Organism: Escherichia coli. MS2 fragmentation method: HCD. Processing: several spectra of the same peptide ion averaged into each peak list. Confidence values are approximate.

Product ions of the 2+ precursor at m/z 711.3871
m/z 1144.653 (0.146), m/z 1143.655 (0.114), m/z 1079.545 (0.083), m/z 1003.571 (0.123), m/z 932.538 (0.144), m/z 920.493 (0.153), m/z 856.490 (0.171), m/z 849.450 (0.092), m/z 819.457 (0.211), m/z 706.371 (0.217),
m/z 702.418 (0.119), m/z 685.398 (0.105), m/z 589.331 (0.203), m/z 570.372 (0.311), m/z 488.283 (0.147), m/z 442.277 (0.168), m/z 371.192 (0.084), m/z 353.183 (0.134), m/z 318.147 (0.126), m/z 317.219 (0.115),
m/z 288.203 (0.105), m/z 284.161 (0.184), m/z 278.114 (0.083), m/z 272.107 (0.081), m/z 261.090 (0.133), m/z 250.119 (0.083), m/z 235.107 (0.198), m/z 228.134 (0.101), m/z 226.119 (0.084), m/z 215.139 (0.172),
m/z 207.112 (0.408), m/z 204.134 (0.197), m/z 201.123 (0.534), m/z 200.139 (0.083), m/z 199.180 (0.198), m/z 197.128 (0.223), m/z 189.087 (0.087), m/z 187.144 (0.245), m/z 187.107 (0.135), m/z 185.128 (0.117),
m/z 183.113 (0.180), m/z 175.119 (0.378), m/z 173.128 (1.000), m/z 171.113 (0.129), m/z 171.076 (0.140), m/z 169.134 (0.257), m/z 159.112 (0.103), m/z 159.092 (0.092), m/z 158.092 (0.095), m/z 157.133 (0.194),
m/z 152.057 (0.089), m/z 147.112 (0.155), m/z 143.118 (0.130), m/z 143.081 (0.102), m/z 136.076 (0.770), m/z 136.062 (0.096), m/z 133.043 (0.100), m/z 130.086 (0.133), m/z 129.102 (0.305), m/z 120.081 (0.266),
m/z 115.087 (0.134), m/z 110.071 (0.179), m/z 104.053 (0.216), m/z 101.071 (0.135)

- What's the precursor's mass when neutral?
  Neutral mass: 1420.760 Da; formula: (m/z − 1.00728) × 2.

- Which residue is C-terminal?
  It is lysine (K).

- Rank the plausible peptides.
  SLTSLAM[+15.9949]LTGNLGK
Probability correct: 99%

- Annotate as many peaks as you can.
  173.128 -> a2, 201.123 -> b2, 129.102 -> y1-H2O, 104.053 -> immonium M, 589.331 -> y6, 204.134 -> y2, 284.161 -> b3-H2O, 183.113 -> b2-H2O, 856.490 -> y9-CH4SO, 147.112 -> y1, 920.493 -> y9, 488.283 -> y5, 187.107 -> y2-NH3, 130.086 -> y1-NH3, 702.418 -> y7, 317.219 -> y3, 849.450 -> y8, 371.192 -> b4-H2O

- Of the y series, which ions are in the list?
  y1, y2, y3, y5, y6, y7, y8 and y9.

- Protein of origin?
  Formate dehydrogenase H (fdhF, P07658), residues 311 to 324.

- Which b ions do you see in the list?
  b2.